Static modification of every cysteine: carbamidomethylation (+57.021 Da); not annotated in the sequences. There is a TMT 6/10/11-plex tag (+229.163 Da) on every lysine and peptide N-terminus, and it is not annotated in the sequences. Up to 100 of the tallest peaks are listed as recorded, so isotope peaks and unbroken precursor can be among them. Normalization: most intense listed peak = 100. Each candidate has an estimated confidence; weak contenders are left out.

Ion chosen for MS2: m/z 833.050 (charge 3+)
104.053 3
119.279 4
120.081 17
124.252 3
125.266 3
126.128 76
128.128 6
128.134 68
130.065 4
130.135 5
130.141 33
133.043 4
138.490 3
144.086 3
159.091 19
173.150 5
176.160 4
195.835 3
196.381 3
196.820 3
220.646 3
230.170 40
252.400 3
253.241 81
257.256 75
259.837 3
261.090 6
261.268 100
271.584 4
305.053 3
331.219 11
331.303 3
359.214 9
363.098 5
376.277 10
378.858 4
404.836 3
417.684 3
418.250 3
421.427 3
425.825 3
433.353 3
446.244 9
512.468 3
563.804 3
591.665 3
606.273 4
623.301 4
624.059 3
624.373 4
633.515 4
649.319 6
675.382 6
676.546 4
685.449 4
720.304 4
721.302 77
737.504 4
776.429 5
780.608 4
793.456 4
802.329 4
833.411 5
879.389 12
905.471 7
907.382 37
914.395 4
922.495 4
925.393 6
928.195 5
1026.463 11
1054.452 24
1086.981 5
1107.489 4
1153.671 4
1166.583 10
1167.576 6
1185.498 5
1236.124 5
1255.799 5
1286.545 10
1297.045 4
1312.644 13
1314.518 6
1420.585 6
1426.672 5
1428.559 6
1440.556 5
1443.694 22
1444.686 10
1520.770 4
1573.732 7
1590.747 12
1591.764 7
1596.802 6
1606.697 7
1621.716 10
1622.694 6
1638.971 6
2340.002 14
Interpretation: ESCDWFMENFETCRK (0.99)
Formula: C102[13C]8H163N25[15N]2O33S3
Backbone bonds with an ion: 12 of 14
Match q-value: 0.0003
Taxon: Mytilus galloprovincialis
Observed mass: 2496.128 Da
Order not shown by the fragments: T12-R14
Peak annotations: 104.05: immonium M; 120.08: immonium F; 126.13: reporter ion; 128.13: reporter ion; 128.13: reporter ion; 130.14: reporter ion; 130.14: reporter ion; 133.04: immonium C(cam); 159.09: immonium W; 230.17: intact tag; 331.22: a1; 359.21: b1; 363.10: internal SCD; 376.28: y1; 418.25: a2; 446.24: b2; 606.27: b3; 675.38: y3-NH3; 721.30: b4; 776.43: y4-NH3; 793.46: y4; 879.39: a5; 905.47: y5-NH3; 907.38: b5; 922.50: y5; 1026.46: y13++; 1054.45: b6; 1166.58: y7-NH3; 1185.50: b7; 1286.55: a8; 1312.64: y8; 1314.52: b8; 1426.67: y9-NH3; 1428.56: b9; 1443.69: y9; 1444.69: y9 13C; 1573.73: y10-NH3; 1590.75: y10; 1591.76: y10 13C

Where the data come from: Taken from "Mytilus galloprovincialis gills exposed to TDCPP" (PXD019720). Organism(s): Mytilus galloprovincialis. Sample conditions: run type: fraction series; material: gills; mixed conditions: control, solvent control (acetone) and TDCPP 10 µg/L at 7 and 28 days; extract: high pH reversed-phase peptide fraction; fraction: fraction 4. Proteolytic enzyme: trypsin. What were the spectra measured on? LTQ Orbitrap Elite.